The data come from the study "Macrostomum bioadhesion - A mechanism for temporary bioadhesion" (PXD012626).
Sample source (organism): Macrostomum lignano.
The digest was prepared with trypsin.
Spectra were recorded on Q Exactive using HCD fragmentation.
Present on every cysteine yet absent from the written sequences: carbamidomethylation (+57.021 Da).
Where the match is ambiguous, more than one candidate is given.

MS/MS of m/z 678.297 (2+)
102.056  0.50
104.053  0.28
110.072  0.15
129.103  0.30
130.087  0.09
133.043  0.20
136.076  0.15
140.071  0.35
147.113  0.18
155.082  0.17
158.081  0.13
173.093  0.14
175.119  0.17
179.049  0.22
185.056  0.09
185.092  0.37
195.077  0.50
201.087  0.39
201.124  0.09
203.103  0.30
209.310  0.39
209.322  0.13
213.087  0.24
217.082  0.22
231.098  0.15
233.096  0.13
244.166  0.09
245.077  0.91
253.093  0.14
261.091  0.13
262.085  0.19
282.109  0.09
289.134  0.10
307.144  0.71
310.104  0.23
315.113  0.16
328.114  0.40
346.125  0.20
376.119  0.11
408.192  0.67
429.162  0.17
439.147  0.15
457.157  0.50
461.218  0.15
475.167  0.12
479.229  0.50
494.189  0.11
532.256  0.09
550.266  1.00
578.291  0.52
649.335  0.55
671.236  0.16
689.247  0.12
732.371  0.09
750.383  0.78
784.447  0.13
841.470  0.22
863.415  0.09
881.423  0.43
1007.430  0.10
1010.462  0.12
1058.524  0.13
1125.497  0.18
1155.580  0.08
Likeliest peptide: ETDEMTVAATCK [99%]
Mods: only the fixed ones | Calculated monoisotopic mass: 1354.5745 Da | Explained intensity: 67% | Precursor neutral mass: 1354.579 Da
Interpreted peaks: y1 = 147.113, y2 = 307.144, y3 = 408.192, y4 = 479.229, y5 = 550.266, y6 = 649.335, y7 = 750.383, y8 = 881.423, y9 = 1010.462, y10 = 1125.497, b2 = 231.098, b3 = 346.125, b4 = 475.167, y1-H2O = 129.103, y1-NH3 = 130.087, y2-H2O = 289.134, y4-H2O = 461.218, y5-H2O = 532.256, y7-H2O = 732.371, y8-H2O = 863.415, b2-H2O = 213.087, b3-H2O = 328.114, b4-H2O = 457.157, b6-H2O = 689.247, a1 = 102.056, a2 = 203.103, AT-H2O internal = 155.082, AT internal = 173.093, TV internal = 201.124, TD internal = 217.082, MT internal = 233.096, DE internal = 245.077, EM internal = 261.091, TC internal = 262.085, DEM internal = 376.119, immonium M = 104.053, immonium C(cam) = 133.043